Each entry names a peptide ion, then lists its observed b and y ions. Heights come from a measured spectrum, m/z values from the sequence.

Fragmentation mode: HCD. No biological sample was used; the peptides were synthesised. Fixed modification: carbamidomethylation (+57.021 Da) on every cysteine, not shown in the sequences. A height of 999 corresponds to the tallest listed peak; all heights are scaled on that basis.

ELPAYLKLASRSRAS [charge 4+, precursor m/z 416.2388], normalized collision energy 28
106.050;12 y1
243.134;18 b2
283.163;15 y8+++
288.664;1 y5++
325.861;4 y9+++
363.556;14 y10+++
367.699;61 y7++
411.224;4 b4
417.910;72 y11+++
420.220;3 y4
424.241;130 y8++
441.589;186 y12+++
473.940;999 y13+++
488.288;118 y9++
511.635;6 y14+++
544.830;126 y10++
576.321;2 y5
626.362;260 y11++
661.881;213 y12++
710.407;3 y13++

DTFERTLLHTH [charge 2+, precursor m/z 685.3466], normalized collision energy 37
156.077;999 y1
217.082;38 b2
257.124;359 y2
364.150;10 b3
375.674;7 b6++
394.183;49 y3
432.217;10 b7++
493.193;10 b4
507.267;19 y4
557.288;44 b9++
577.309;13 y9++
607.812;48 b10++
627.833;18 y10++
649.294;50 b5
750.342;40 b6
863.426;115 b7
976.510;324 b8
1006.543;11 y8
1113.569;108 b9
1214.616;29 b10

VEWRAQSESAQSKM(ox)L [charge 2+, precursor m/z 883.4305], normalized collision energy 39
229.118;286 b2
279.137;683 y2
407.232;322 y3
429.217;75 b7++
493.738;70 b8++
494.264;164 y4
537.254;155 b9++
571.299;436 b4
636.802;45 b11++
642.336;182 b5
693.360;35 y6
744.365;50 b13++
770.394;489 b6
780.392;47 y7
857.426;177 b7
986.469;770 b8
1073.501;538 b9
1144.538;999 b10
1272.597;937 b11
1359.629;482 b12
1487.724;527 b13

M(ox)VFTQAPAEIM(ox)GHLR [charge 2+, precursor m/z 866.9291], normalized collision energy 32
175.119;79 y1
247.111;385 b2
288.203;24 y2
394.180;404 b3
425.262;23 y3
482.283;73 y4
495.227;80 b4
520.271;124 y9++
555.790;29 y10++
623.286;26 b5
629.319;27 y5
694.323;72 b6
742.403;83 y6
743.877;34 y13++
871.445;30 y7
942.483;24 y8
1039.535;999 y9
1110.572;335 y10
1238.631;158 y11
1339.679;181 y12
1486.747;97 y13

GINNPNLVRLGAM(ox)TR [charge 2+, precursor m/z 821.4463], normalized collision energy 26
175.119;840 y1
276.167;239 y2
285.156;273 b3
399.199;511 b4
622.351;999 y11++
664.345;373 y6
679.372;248 y12++
723.378;247 b7
978.548;320 b9
1091.632;233 b10
1467.774;246 b14